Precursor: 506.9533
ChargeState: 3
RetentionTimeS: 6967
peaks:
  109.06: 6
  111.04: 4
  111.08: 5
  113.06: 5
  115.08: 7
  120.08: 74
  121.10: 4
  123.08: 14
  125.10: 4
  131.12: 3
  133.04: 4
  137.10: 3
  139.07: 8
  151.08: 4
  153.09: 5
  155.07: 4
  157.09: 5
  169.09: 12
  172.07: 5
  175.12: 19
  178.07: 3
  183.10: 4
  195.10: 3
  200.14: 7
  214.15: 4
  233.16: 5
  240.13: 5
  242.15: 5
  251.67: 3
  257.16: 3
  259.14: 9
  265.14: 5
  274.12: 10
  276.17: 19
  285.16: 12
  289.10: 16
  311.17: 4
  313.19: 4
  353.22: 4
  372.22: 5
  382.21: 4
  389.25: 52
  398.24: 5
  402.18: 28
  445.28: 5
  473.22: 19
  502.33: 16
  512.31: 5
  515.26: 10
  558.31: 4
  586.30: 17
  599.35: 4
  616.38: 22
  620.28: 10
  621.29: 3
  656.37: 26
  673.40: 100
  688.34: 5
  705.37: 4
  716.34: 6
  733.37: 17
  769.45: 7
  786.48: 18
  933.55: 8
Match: IC[+57.0215]QLAFLGQIVTR
P(correct): 0.90
Also possible: IC[+57.0215]QLAFLGQVITR 0.10
Modified residues: carbamidomethylation on C2
Chemical formula: C68H115N19O18S
Error: -0.5 ppm
Bond coverage: 9 of 12
Measured neutral mass: 1517.838 Da
Residues whose order the peaks leave open: I1-C2, Q9-V11
Matched peaks (best match): {"immonium F": 120.08, "immonium C(cam)": 133.04, "y1": 175.12, "internal QL-CO": 214.15, "internal QL": 242.15, "y2-NH3": 259.14, "b2": 274.12, "y2": 276.17, "internal C[+57.0215]Q": 289.10, "internal QLA": 313.19, "internal GQIV": 398.24, "b3": 402.18, "internal LAFL": 445.28, "internal C[+57.0215]QLA": 473.22, "b4": 515.26, "a5": 558.31, "b5": 586.30, "y5-NH3": 599.35, "y5": 616.38, "y6-NH3": 656.37, "y6": 673.40, "a6": 705.37, "b6-NH3": 716.34, "b6": 733.37, "y7-NH3": 769.45, "y7": 786.48, "y8": 933.55}

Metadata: Metaproteomics of free-living bacterioplankton (0.2–3 µm) during a North Sea spring phytoplankton bloom, sampled at 7 am and 9 pm on three consecutive days to resolve semi-diurnal changes, plus single morning samples six days before and four days after to capture longer-term changes. Each filter was analysed in replicate by gel fractionation LC-MS/MS. Conditions of this sample: organism: bacterioplankton community (unclassified bacteria); material: seawater, 0.2-3 µm filter fraction (free-living bacteria); setting: coastal North Sea, 1 m depth, spring phytoplankton bloom; time: sampling day 7; time of day: 9 pm (late); fraction: gel slice 20. The digest was prepared with trypsin. Measured on Q Exactive (HCD).